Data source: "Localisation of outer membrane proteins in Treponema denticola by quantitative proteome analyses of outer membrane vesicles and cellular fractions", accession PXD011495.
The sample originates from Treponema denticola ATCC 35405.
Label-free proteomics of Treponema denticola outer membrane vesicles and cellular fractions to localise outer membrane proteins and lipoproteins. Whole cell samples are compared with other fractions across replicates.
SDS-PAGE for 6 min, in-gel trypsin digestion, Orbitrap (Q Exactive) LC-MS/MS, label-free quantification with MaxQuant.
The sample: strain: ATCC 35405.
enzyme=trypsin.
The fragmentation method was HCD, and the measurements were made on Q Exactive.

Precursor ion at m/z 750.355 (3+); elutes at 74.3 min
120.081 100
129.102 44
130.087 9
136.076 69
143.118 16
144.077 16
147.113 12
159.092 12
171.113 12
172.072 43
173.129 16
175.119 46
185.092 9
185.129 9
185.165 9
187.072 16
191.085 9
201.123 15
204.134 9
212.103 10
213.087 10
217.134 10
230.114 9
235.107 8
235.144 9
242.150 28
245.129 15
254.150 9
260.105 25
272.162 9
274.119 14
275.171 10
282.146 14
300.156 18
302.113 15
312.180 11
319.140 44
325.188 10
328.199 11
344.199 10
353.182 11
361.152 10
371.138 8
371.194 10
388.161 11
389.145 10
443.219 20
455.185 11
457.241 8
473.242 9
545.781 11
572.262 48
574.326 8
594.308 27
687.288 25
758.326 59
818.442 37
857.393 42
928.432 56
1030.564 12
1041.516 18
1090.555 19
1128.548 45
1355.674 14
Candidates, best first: {"NGFSMQTGAGGISLAVADEMHR": 0.99}
Intensity explained: 63% | Cleavages seen: 13 of 21 | Source protein: Citrate lyase alpha chain (citF, Q73M78) | Organism: Treponema denticola | Residues whose order the peaks leave open: N1-G2, S4-A9, G10-I12
Peak labels:
ion	m/z
Imm-F	120.08
GI-CO internal	143.12
a2	144.08
GI internal	171.11
b2	172.07
IS-CO internal	173.13
y1	175.12
LA internal	185.13
AD internal	187.07
IS internal	201.12
QT-H2O internal	212.10
QT internal	230.11
FS internal	235.11
AVA internal	242.15
SLA-H2O internal	254.15
MQ internal	260.11
SLA internal	272.16
b3-NH3	302.11
y2	312.18
b3	319.14
MQT internal	361.15
b4-H2O	388.16
b4-NH3	389.15
y3	443.22
y4	572.26
y5	687.29
y6	758.33
y7	857.39
y8	928.43
y9	1041.52
y10	1128.55
y13	1355.67